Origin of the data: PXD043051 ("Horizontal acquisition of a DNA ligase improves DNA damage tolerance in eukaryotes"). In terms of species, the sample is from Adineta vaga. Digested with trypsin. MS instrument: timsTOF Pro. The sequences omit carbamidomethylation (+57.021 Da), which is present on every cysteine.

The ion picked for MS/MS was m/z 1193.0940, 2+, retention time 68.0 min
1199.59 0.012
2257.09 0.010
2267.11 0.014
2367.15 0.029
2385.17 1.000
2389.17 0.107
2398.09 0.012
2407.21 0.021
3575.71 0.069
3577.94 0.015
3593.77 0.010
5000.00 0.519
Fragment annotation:
m/z 2385.17: precursor
Top hit: DKLGLAFDIYDMNSNGQIDKK - 60%; else something else - 40%
Observed mass: 2384.173 Da